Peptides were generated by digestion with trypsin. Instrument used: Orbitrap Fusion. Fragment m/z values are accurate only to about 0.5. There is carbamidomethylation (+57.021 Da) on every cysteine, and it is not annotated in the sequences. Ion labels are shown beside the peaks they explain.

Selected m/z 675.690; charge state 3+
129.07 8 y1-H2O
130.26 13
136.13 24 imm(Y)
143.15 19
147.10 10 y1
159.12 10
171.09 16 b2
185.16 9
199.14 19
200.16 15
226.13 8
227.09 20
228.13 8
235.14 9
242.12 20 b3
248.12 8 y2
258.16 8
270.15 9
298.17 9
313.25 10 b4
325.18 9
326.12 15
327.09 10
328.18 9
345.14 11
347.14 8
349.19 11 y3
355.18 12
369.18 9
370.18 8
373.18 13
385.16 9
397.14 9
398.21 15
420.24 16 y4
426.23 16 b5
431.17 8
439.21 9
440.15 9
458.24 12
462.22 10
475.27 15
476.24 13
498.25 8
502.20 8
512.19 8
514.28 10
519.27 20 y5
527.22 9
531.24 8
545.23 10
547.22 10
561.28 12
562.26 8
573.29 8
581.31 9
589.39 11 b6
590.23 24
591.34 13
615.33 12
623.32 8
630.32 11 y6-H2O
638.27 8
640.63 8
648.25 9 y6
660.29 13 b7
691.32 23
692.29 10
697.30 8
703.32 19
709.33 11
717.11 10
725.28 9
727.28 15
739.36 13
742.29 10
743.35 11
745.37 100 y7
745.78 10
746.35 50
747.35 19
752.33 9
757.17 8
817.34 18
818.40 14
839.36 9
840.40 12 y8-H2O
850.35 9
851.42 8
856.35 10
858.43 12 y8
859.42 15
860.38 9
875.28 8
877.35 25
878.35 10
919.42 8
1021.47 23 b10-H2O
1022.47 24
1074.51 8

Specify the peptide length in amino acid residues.
The peptide is 19 residues long.

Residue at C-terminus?
The residue is lysine (K).

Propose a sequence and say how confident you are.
{"GLAALYAYESQIPEVATTK": 0.99}